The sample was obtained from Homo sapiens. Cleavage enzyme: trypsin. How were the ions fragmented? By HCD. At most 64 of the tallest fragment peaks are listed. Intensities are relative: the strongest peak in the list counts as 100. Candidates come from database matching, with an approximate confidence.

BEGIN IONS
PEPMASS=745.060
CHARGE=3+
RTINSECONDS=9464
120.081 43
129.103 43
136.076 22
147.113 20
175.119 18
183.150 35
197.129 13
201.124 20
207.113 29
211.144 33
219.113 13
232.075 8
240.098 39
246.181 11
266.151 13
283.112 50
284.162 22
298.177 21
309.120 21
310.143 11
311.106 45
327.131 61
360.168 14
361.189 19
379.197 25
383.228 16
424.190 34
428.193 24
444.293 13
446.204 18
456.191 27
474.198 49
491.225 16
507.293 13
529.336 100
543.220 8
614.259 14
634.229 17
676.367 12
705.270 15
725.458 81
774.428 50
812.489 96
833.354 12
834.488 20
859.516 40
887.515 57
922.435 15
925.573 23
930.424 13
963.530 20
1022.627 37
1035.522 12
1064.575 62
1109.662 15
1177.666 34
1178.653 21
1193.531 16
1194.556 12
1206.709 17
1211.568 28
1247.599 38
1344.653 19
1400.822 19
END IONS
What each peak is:
147.113  y1 +K
246.181  y2 +V
529.336  y5 +PSV
725.458  y7 +PV
812.489  y8 +S
925.573  y9 +L
1022.627  y10 +P
1109.662  y11 +S
1206.709  y12 +P
1400.822  y14 +PP
240.098  b2 +(-17.03)-QQ
327.131  b3 +S
474.198  b4 +F
634.229  b5 +C(+57.02)
705.270  b6 +A
833.354  b7 +K
930.424  b8 +P
1211.568  b11 +PPS
129.103  y1-H2O
309.120  b3-H2O
456.191  b4-H2O
1193.531  b11-H2O
1035.522  b20-NH3^2
446.204  a4
183.150  internal PL-CO
197.129  internal PV
201.124  internal LS
211.144  internal PL
232.075  internal C(+57.02)A
266.151  internal SPV-H2O
284.162  internal SPV
298.177  internal SPL
360.168  internal C(+57.02)AK
379.197  internal PPPS
383.228  internal VPSV
120.081  Imm-F
Best match: (-17.03)-QQSFC(+57.02)AKPPPSPLSPVPSVVK, very high
Mods: cyclisation to pyroglutamate on the N-terminus and carbamidomethylation on C5
Share of listed intensity explained: 59%
Bond coverage: 16 of 20
Source protein: Ras-associated and pleckstrin homology domains-containing protein 1 (RAPH1, Q70E73)
Residues: 843-863
Species: Homo sapiens
Precursor neutral mass: 2232.158 Da
Likely co-fragmented peptide: M(+15.99)YLTENYIAVVR (2+, m/z 744.38): y1 175.119, b2 311.106, b3 424.190, y4 444.293, y7 834.488, y8 963.530, y9 1064.575, y10 1177.666